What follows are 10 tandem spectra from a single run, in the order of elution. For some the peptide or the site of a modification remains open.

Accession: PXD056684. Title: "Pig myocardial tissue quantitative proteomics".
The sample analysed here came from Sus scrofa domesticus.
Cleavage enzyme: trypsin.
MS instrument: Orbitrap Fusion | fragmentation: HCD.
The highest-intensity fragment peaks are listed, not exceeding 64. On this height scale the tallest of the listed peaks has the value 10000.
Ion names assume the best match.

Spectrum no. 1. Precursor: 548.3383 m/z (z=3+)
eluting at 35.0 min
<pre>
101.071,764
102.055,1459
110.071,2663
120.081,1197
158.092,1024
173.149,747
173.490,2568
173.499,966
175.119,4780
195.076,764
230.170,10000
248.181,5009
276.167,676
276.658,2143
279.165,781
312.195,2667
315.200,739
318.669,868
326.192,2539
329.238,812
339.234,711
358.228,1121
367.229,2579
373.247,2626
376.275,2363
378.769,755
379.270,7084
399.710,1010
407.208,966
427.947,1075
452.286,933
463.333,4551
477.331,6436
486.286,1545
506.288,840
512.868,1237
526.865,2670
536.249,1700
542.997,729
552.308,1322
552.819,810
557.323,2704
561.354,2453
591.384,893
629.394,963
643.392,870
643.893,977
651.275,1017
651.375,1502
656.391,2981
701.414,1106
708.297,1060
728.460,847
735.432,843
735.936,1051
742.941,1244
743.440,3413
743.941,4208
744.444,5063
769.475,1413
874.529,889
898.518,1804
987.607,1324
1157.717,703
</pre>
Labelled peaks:
  101.071 immonium Q
  102.055 immonium E
  158.092 y1-NH3
  175.119 y1
  230.170 whole tag
  315.200 y3-NH3(2+)
  358.228 b1
  373.247 y4(2+)
  486.286 b2
  557.323 b3
  629.394 y3-NH3
  643.392 y9(2+)
  643.893 y9(2+) M+1
  656.391 b4
  728.460 y4-NH3
  769.475 b5
  874.529 y5
  898.518 b6
  987.607 y6
  1157.717 y8
First choice: (+229.16)-QQAVIEVNK(+229.16)R
How sure: secure, 99%
Runners-up: none found
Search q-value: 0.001 | Peptide ends: one end was not made by the enzyme

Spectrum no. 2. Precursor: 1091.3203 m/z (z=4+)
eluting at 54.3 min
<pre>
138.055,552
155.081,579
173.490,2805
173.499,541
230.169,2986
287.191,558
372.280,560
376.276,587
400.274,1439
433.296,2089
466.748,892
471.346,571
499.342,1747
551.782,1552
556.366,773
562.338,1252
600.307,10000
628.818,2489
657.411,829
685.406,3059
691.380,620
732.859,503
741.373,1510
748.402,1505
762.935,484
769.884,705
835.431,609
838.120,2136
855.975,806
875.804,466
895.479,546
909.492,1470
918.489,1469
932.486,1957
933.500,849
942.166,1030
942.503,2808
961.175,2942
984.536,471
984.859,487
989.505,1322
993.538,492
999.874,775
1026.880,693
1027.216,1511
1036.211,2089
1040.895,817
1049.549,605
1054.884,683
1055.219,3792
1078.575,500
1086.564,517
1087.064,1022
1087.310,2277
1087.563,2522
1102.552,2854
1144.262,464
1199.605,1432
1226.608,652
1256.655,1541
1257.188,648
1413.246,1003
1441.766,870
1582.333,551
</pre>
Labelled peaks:
  155.081 int GP
  230.169 whole tag
  287.191 b1
  372.280 a2
  376.276 y1
  400.274 b2
  433.296 y2
  466.748 y7(2+)
  471.346 a3
  499.342 b3
  551.782 y9(2+)
  556.366 b4
  562.338 y3
  600.307 y10(2+)
  628.818 y11(2+)
  657.411 a5
  685.406 b5
  691.380 y4
  732.859 y13-NH3(2+)
  741.373 y13(2+)
  748.402 y5
  762.935 b12(2+)
  769.884 y14(2+)
  835.431 y6
  838.120 b20(3+)
  855.975 b14(2+)
  875.804 b21(3+)
  918.489 b23(3+)
  932.486 y7
  942.166 b24(3+)
  942.503 b24(3+) M+1
  961.175 b25(3+)
  989.505 y8
  1036.211 b27(3+)
  1055.219 b28(3+)
  1087.064 precursor-NH3(4+)
  1087.310 precursor-NH3(4+) M+1
  1087.563 b29(3+)
  1102.552 y9
  1144.262 b31(3+)
  1199.605 y10
  1582.333 b28(2+)
First choice: (+229.16)-GLVGEP(+15.99)GPAGSK(+229.16)GESGNK(+229.16)GEP(+15.99)GAAGPQGPP(+15.99)GPSGEEGK(+229.16)
How sure: favoured, 65%
Runners-up: something else (outside chance, 35%)

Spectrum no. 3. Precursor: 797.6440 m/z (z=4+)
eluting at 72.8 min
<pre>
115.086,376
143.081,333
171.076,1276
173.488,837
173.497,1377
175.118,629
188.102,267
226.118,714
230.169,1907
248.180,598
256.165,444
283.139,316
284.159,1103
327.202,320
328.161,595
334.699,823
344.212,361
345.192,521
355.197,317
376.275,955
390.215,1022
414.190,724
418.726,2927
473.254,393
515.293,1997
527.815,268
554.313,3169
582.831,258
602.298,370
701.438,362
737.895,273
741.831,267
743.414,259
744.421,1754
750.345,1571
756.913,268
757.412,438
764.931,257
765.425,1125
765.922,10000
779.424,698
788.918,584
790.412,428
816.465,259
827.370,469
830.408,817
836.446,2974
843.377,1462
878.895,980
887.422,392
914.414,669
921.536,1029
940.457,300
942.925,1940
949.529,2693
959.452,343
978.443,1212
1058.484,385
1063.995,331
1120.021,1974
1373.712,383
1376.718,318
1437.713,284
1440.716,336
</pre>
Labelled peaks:
  175.118 y1
  230.169 whole tag
  283.139 int GPQ
  284.159 int GLP(+15.99)
  328.161 y3-NH3
  355.197 int P(+15.99)GLA
  515.293 y5
  554.313 b4
  741.831 y15-NH3(2+)
  750.345 y15(2+)
  779.424 b6
  836.446 b7
  843.377 y17(2+)
  878.895 y18(2+)
  887.422 y9
  914.414 y19(2+)
  921.536 a8
  942.925 y20(2+)
  949.529 b8
  978.443 y21(2+)
  1058.484 y11
  1120.021 y24(2+)
First choice: (+229.16)-GPP(+15.99)GPQGLP(+15.99)GLAGAAGEP(+15.99)GRDGNP(+15.99)GSDGLP(+15.99)GR
How sure: outside chance, 35%
Runners-up: something else (favoured, 65%)

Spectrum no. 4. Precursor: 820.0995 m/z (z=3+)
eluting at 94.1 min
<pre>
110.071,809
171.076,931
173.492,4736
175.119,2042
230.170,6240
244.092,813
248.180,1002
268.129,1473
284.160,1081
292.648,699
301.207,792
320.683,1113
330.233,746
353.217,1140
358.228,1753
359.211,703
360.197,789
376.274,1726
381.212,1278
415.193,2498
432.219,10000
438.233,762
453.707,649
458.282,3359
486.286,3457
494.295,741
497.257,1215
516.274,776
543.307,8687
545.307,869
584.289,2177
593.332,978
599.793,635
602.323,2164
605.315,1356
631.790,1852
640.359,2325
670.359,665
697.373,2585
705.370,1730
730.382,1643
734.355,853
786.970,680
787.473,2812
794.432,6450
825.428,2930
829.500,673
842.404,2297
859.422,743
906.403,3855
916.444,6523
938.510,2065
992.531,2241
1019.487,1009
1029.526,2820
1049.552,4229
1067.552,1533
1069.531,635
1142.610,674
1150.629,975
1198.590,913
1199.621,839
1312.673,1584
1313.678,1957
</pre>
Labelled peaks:
  171.076 int P(+15.99)G
  175.119 y1
  230.170 whole tag
  268.129 int GPP(+15.99)
  284.160 int P(+15.99)GL
  330.233 a2
  358.228 b2
  381.212 int PP(+15.99)GL
  415.193 y4-NH3
  432.219 y4
  486.286 b3
  494.295 int PP(+15.99)GLI
  543.307 b4
  545.307 y5
  602.323 y6
  640.359 b5
  705.370 y14(2+)
  730.382 y7
  794.432 b7
  842.404 y8-NH3
  859.422 y8
  916.444 y9
  992.531 b9
  1029.526 y10
  1049.552 b10
  1142.610 y11
  1312.673 y13
  1313.678 y13 M+1
First choice: (+229.16)-GAQGPPGPTGPP(+15.99)GLIGEQGIP(+15.99)GSR
How sure: favoured, 75%
Runners-up: something else (outside chance, 25%)

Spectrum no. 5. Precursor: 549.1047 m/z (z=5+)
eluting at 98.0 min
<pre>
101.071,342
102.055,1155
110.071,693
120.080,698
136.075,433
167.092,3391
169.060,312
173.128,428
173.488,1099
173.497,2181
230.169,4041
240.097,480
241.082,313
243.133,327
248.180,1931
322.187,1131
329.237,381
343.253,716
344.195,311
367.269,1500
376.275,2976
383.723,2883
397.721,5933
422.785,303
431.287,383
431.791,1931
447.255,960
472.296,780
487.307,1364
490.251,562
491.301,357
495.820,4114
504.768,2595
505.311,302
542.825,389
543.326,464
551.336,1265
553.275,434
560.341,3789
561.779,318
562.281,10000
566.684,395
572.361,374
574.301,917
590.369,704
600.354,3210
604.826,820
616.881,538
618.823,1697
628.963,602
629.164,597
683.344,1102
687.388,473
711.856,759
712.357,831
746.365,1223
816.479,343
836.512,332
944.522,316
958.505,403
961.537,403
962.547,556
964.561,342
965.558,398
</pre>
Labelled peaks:
  101.071 immonium Q
  102.055 immonium E
  110.071 immonium H
  230.169 whole tag
  243.133 int LE
  343.253 b1
  367.269 y2(2+)
  376.275 y1
  397.721 b4(2+)
  422.785 y3-H2O(2+)
  431.791 y3(2+)
  447.255 b5(2+)
  472.296 b2
  487.307 y4-NH3(2+)
  495.820 y4(2+)
  504.768 b6(2+)
  551.336 y5-H2O(2+)
  553.275 b7-H2O(2+)
  560.341 y5(2+)
  562.281 b7(2+)
  572.361 a3
  600.354 b3
  616.881 y6(2+)
  618.823 b8(2+)
  683.344 b9(2+)
  711.856 b10(2+)
  712.357 b10(2+) M+1
  746.365 b11-H2O(2+)
First choice: (+229.16)-LEQH(+57.02)VDDLEGSLEQEK(+229.16)K(+229.16)
How sure: probable, 90%
Runners-up: none found
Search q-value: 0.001

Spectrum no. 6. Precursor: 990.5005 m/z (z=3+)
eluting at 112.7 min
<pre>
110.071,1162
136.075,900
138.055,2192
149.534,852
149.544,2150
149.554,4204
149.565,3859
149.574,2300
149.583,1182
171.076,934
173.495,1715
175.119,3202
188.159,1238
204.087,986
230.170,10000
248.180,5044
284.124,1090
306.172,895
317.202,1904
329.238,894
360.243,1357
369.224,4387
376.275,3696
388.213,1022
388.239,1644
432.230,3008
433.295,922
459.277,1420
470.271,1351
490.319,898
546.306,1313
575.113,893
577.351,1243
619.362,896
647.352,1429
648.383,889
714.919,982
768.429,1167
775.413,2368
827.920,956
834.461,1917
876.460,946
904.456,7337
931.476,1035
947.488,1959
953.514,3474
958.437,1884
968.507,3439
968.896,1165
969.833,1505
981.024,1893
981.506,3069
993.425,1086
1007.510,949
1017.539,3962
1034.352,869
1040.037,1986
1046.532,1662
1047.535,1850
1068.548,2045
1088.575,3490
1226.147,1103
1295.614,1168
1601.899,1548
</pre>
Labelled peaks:
  175.119 y1
  230.170 whole tag
  284.124 int PEG
  369.224 y3
  459.277 b3
  470.271 y4
  546.306 b4
  619.362 a5
  647.352 b5
  768.429 y7
  775.413 b6
  827.920 y16(2+)
  876.460 a7
  904.456 b7
  953.514 y9
  1017.539 b8
  1068.548 y10
  1088.575 b9
First choice: (+229.16)-AASSTQELAPEGPATM(+15.99)LN(+0.98)GQGLQTPPR via the M+1 peak
How sure: probable, 90%
Runners-up: none found

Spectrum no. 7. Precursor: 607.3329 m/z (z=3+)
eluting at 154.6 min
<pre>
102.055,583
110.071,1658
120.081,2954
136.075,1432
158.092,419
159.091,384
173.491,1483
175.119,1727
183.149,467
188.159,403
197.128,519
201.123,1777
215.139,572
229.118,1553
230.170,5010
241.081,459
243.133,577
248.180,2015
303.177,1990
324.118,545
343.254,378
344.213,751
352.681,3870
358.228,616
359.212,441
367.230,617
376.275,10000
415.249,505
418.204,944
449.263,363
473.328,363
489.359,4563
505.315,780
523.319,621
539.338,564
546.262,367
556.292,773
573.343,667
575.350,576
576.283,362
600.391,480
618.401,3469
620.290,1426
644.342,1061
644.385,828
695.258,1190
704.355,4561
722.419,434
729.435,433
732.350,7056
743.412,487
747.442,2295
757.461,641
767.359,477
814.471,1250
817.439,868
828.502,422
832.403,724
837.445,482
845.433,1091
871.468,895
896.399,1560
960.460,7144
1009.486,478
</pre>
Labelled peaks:
  102.055 immonium E
  136.075 immonium Y
  201.123 int ID-CO
  215.139 int LE-CO
  229.118 int ID
  230.170 whole tag
  243.133 int LE
  344.213 b1
  376.275 y1
  415.249 b2
  489.359 y2
  600.391 y3-H2O
  618.401 y3
  704.355 a5
  729.435 y4-H2O
  732.350 b5
  747.442 y4
  817.439 a6
  845.433 b6
  960.460 b7
First choice: (+229.16)-NAD(-18.01)GYIDLEELK(+229.16)
How sure: probable, 85%
Runners-up: something else (outside chance, 15%)
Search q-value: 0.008

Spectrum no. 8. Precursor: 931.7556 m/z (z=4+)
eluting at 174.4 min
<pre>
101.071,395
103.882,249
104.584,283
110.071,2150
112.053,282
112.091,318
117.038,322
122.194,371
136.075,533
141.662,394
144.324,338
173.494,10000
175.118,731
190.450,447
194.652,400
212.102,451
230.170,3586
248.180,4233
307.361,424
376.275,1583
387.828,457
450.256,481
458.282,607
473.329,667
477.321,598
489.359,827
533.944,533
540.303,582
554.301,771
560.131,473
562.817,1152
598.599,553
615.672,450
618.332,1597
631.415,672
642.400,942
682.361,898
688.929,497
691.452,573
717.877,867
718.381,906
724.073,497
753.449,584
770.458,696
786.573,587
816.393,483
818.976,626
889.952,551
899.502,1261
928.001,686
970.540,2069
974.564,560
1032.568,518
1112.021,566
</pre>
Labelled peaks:
  101.071 immonium Q
  110.071 immonium H
  230.170 whole tag
  376.275 y1
  450.256 b5(2+)
  458.282 b1
  477.321 y2
  554.301 b7(2+)
  618.332 b8(2+)
  631.415 y7(2+)
  642.400 b3
  682.361 b9(2+)
  688.929 y8(2+)
  691.452 y4
  717.877 b10(2+)
  718.381 b10(2+) M+1
  753.449 y9(2+)
  770.458 b4
  899.502 b5
  970.540 b6
First choice: (+229.16)-K(+100.02)ALQEAHQQALDDLQAEEDK(+229.16)VNTLTK(+229.16)
How sure: probable, 90%
Runners-up: none found
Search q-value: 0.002

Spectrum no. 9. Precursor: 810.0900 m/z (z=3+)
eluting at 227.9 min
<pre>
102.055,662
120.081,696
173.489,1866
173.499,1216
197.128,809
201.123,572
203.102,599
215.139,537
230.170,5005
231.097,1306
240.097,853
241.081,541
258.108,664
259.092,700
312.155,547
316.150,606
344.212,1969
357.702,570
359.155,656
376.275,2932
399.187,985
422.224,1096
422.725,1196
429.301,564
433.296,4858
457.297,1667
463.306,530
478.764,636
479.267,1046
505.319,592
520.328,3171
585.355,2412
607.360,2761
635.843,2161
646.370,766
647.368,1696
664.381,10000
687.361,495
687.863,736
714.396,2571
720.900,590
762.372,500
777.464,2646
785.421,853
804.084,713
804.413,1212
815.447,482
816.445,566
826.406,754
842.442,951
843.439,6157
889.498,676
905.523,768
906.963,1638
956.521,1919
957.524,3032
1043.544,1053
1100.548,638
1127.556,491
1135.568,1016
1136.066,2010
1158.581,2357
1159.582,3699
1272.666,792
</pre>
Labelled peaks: none made
First choice: none found

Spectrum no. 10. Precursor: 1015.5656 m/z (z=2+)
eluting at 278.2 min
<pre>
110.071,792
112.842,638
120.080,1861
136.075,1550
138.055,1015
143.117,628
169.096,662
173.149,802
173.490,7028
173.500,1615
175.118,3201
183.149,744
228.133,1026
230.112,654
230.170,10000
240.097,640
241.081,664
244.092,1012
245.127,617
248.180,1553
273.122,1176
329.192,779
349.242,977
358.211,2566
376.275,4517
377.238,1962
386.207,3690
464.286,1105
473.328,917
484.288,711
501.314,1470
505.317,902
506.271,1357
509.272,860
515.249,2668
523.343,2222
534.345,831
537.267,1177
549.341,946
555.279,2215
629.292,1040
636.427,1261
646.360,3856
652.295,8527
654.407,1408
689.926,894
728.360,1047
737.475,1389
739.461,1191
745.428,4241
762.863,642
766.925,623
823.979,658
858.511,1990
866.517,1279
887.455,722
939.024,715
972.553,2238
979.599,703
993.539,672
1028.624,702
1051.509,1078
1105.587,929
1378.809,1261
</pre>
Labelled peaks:
  120.080 immonium F
  230.170 whole tag
  349.242 a1
  376.275 y1
  377.238 b1
  509.272 a2
  523.343 y2
  537.267 b2
  636.427 y3
  652.295 b3
  737.475 y4
  866.517 y5
  979.599 y6
  1051.509 b7
  1378.809 y10
First choice: (+229.16)-FC(+57.02)N(+0.98)GLTQIETLFK(+229.16)
How sure: probable, 85%
Runners-up: something else (outside chance, 15%)